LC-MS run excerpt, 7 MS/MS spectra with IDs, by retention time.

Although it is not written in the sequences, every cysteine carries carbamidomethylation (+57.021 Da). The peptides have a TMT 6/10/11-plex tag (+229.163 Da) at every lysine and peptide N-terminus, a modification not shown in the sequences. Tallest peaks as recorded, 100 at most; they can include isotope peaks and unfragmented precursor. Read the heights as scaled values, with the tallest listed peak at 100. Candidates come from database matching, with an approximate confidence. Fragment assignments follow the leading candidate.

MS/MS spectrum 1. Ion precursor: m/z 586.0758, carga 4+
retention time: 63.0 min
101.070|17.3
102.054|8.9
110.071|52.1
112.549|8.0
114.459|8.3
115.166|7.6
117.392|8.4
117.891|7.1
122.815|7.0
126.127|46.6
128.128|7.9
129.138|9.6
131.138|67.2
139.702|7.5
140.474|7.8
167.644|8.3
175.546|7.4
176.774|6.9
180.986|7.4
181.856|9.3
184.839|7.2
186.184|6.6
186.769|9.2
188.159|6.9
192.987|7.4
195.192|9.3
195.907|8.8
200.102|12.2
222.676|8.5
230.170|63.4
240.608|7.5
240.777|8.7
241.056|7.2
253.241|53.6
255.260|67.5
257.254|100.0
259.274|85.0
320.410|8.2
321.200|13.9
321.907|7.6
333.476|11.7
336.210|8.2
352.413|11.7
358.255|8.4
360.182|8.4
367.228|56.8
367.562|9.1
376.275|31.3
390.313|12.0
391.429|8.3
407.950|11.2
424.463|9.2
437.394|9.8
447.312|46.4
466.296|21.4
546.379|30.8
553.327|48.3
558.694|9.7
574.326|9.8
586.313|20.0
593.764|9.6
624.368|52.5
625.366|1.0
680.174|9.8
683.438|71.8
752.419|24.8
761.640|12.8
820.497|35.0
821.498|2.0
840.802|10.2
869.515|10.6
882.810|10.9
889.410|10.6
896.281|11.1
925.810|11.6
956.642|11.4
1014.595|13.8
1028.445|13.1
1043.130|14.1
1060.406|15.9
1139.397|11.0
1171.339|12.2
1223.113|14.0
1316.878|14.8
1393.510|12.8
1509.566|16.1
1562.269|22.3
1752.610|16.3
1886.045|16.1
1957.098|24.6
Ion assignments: 376.275 = y1; 447.312 = y2; 546.379 = y3; 683.438 = y4; 820.497 = y5; 367.228 = b1; 466.296 = b2; 553.327 = b3; 624.368 = b4; 752.419 = b5; 101.070 = immonium Q; 102.054 = immonium E; 110.071 = immonium H; 230.170 = whole tag; 126.127 = reporter; 128.128 = reporter; 129.138 = reporter; 131.138 = reporter; 625.366 = b4 13C; 821.498 = y5 13C
Assignment: HVSAQAQEEQLAHHVAK
Confidence in the match: secure, 99%
PTMs: only the fixed ones | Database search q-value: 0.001 | Residues whose order the peaks leave open: A6-A12

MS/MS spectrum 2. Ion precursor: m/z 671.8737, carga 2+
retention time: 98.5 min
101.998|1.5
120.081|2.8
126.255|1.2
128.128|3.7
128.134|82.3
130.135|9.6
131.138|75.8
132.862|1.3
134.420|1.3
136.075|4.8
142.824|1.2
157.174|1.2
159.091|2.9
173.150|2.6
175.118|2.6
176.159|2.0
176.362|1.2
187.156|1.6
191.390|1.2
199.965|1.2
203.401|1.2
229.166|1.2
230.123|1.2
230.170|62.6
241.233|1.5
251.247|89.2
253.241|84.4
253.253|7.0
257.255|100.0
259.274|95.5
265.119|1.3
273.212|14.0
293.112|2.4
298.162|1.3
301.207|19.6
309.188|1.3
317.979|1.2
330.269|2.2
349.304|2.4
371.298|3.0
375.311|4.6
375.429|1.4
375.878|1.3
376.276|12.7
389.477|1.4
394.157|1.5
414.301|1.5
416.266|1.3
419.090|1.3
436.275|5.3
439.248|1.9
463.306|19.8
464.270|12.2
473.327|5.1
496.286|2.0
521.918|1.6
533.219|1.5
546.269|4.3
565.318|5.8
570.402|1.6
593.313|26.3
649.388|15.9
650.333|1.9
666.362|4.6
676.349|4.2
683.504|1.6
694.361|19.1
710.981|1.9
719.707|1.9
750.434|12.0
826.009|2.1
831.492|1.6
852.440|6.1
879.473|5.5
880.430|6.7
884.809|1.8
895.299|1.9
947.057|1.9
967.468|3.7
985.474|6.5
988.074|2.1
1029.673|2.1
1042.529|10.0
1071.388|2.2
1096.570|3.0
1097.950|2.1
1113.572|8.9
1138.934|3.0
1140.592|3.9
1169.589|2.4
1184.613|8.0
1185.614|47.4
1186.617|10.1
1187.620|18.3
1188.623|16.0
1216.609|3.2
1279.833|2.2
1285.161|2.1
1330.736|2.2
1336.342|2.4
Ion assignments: 376.276 = y1; 463.306 = y2; 649.388 = y3; 750.434 = y4; 879.473 = y5; 301.207 = b1; 464.270 = b2; 593.313 = b3; 694.361 = b4; 967.468 = b6; 676.349 = b4-H2O; 273.212 = a1; 436.275 = a2; 565.318 = a3; 666.362 = a4; 394.157 = internal YET; 136.075 = immonium Y; 159.091 = immonium W; 230.170 = whole tag; 128.128 = reporter; 128.134 = reporter; 130.135 = reporter; 131.138 = reporter
Assignment: AYETWSK
Confidence in the match: secure, 99%
PTMs: only the fixed ones | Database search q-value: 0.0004 | Residues whose order the peaks leave open: none

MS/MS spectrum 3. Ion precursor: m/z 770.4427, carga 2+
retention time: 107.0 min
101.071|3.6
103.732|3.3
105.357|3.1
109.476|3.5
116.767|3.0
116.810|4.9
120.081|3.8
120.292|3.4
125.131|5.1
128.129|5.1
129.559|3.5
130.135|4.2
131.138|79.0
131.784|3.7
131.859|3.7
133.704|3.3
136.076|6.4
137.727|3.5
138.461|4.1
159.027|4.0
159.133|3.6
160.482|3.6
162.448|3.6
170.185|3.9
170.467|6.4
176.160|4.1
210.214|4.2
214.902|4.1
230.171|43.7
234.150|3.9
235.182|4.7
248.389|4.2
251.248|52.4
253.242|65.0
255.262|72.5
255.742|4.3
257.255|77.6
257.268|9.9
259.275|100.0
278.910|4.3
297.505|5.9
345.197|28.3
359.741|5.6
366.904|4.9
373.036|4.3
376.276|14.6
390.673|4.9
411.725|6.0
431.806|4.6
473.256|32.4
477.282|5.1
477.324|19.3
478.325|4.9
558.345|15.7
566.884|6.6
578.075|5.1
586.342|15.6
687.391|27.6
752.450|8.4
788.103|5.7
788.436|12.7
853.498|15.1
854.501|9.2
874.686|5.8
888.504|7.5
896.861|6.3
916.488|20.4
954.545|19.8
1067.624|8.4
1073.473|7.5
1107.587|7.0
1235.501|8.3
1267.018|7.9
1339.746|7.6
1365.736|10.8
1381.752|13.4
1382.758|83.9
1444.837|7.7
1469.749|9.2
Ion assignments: 376.276 = y1; 477.324 = y2; 752.450 = y4; 853.498 = y5; 954.545 = y6; 1067.624 = y7; 345.197 = b1; 473.256 = b2; 586.342 = b3; 687.391 = b4; 788.436 = b5; 916.488 = b6; 558.345 = a3; 888.504 = a6; 101.071 = immonium Q; 120.081 = immonium F; 230.171 = whole tag; 128.129 = reporter; 130.135 = reporter; 131.138 = reporter; 478.325 = y2 13C; 854.501 = y5 13C
Assignment: DQITTQFTK
Confidence in the match: secure, 99%
PTMs: only the fixed ones | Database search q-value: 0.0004 | Residues whose order the peaks leave open: none

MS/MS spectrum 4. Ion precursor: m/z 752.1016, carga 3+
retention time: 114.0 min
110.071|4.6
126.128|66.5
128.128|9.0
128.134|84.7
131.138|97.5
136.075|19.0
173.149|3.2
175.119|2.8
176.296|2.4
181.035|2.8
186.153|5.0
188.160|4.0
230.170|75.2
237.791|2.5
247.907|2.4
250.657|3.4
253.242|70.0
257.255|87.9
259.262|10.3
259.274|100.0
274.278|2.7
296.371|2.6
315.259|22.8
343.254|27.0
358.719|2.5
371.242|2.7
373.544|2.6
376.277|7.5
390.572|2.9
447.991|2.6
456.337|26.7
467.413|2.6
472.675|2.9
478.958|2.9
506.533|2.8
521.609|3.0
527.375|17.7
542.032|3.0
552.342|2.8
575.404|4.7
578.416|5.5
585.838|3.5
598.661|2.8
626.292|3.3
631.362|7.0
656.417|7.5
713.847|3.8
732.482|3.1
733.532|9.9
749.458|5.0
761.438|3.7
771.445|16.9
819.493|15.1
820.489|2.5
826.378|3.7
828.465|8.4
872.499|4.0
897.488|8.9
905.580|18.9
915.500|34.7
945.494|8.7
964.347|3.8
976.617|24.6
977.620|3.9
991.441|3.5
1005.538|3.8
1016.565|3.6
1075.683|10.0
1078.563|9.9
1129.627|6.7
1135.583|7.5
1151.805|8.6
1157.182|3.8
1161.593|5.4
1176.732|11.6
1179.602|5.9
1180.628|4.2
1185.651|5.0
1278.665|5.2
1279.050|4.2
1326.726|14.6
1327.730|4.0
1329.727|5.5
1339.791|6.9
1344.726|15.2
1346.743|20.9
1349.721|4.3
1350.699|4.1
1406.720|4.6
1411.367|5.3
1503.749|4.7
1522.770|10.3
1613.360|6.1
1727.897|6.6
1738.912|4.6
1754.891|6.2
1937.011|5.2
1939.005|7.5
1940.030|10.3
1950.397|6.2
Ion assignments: 376.277 = y1; 733.532 = y2; 905.580 = y4; 976.617 = y5; 1075.683 = y6; 1176.732 = y7; 1339.791 = y8; 1727.897 = y12; 343.254 = b1; 456.337 = b2; 527.375 = b3; 656.417 = b4; 771.445 = b5; 828.465 = b6; 915.500 = b7; 1078.563 = b8; 1179.602 = b9; 1278.665 = b10; 1349.721 = b11; 1406.720 = b12; 897.488 = b7-H2O; 1161.593 = b9-H2O; 1503.749 = b13-H2O; 315.259 = a1; 136.075 = immonium Y; 230.170 = whole tag; 126.128 = reporter; 128.128 = reporter; 128.134 = reporter; 131.138 = reporter; 977.620 = y5 13C
Assignment: ILAEDGSYTVAGDKK
Confidence in the match: secure, 99%
PTMs: only the fixed ones | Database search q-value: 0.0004 | Residues whose order the peaks leave open: none

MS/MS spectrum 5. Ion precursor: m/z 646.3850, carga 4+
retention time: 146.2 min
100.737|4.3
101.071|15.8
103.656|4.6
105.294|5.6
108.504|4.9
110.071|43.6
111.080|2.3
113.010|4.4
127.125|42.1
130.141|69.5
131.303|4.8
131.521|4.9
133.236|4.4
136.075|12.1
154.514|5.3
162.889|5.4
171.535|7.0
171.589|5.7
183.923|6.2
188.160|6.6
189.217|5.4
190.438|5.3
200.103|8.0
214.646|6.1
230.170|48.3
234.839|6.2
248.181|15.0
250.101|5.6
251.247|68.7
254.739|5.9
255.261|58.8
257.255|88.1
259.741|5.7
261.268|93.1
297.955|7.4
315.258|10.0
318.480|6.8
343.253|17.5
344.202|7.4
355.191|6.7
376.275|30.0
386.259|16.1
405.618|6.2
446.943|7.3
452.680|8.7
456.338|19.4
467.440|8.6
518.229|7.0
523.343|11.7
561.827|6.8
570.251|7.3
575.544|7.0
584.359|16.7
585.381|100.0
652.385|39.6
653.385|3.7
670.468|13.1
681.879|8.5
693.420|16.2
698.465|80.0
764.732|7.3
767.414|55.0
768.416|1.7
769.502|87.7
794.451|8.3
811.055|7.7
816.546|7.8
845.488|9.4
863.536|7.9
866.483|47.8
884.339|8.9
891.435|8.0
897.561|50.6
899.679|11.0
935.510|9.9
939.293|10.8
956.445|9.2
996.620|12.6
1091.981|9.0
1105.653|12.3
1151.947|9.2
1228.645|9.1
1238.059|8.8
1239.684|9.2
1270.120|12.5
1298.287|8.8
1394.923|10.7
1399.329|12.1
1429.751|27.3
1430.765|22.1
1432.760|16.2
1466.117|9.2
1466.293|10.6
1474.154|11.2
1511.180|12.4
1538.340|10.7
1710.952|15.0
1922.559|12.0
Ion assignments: 376.275 = y1; 523.343 = y2; 652.385 = y3; 767.414 = y4; 866.483 = y5; 343.253 = b1; 456.338 = b2; 585.381 = b3; 698.465 = b4; 769.502 = b5; 897.561 = b6; 996.620 = b7; 315.258 = a1; 670.468 = a4; 584.359 = internal PKE; 935.510 = internal PKEHVD; 101.071 = immonium Q; 110.071 = immonium H; 230.170 = whole tag; 127.125 = reporter; 130.141 = reporter; 653.385 = y3 13C; 768.416 = y4 13C
Assignment: LLEIAQVPKEHVDEFK
Confidence in the match: secure, 99%
PTMs: only the fixed ones | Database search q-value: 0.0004 | Residues whose order the peaks leave open: P8-H11

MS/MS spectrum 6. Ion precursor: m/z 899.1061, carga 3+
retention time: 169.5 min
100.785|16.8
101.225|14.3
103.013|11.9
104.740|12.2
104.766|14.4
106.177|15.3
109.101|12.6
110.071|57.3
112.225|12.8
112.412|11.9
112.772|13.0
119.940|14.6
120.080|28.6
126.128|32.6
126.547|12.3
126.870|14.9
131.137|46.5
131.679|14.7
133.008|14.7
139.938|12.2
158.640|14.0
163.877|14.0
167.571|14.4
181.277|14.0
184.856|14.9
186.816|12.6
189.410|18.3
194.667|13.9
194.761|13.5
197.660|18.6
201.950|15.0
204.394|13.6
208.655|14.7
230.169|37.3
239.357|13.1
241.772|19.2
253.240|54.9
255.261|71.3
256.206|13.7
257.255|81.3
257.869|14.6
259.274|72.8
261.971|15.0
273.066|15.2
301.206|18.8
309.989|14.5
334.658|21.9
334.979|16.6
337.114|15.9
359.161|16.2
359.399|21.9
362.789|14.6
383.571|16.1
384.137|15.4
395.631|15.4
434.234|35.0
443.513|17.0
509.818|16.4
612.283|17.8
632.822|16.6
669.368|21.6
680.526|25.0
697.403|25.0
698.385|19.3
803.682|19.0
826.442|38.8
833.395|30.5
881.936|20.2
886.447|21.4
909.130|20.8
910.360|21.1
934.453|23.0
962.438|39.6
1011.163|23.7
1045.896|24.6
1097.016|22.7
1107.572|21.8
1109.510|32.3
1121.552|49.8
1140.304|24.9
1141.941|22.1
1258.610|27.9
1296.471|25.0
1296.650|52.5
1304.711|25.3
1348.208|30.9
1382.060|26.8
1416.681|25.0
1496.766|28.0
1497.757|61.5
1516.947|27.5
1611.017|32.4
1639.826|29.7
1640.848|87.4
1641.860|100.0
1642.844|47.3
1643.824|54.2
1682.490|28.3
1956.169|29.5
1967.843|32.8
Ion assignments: 434.234 = y4; 1121.552 = y11; 1258.610 = y12; 1416.681 = y14; 833.395 = b5; 962.438 = b6; 1109.510 = b7; 110.071 = immonium H; 120.080 = immonium F; 230.169 = whole tag; 126.128 = reporter; 131.137 = reporter
Assignment: TNLCDEFLGGTHGLGTMLDGTTR
Confidence in the match: probable, 90%
PTMs: only the fixed ones | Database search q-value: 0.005 | Residues whose order the peaks leave open: T1-D5, L8-G9, G10-T11, G13-D19, G20-R23
Likely interfering peptide: ASLAGINDEIFYVR [z=2] - 697.403 = y5; 826.442 = y6; 1296.650 = y11; 1496.766 = y13

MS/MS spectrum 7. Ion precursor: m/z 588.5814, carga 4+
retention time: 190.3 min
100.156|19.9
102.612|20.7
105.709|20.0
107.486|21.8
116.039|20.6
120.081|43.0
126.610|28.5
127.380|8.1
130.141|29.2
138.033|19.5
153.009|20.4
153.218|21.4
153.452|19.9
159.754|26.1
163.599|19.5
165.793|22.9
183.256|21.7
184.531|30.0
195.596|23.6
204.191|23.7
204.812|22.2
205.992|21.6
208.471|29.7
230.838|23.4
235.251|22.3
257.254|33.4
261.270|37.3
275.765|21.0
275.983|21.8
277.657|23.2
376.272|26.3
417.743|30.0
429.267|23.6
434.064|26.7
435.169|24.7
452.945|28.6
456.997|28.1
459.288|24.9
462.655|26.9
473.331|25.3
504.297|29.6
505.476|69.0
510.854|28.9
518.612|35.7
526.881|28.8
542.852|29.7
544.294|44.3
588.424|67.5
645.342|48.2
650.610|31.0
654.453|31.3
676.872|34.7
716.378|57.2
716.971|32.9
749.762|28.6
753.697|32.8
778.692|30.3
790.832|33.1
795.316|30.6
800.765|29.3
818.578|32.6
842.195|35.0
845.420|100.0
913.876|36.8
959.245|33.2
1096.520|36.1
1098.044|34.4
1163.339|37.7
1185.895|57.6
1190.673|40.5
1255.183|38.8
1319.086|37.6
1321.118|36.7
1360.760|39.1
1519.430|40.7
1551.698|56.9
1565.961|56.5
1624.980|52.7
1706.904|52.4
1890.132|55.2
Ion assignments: 376.272 = y1; 473.331 = y2; 429.267 = b2; 544.294 = b3; 645.342 = b4; 716.378 = b5; 845.420 = b6; 120.081 = immonium F; 130.141 = reporter
Assignment: AQDTAELFFEDIRLPK
Confidence in the match: probable, 90%
PTMs: only the fixed ones | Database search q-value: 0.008 | Residues whose order the peaks leave open: A1-Q2, L7-L14

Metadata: Sampled organism(s): Mytilus galloprovincialis. Sample conditions: run type: fraction series; material: gills; mixed conditions: control, solvent control (acetone) and TDCPP 10 µg/L at 7 and 28 days; extract: high pH reversed-phase peptide fraction; fraction: fraction 5. Digest: trypsin. Measured on LTQ Orbitrap Elite.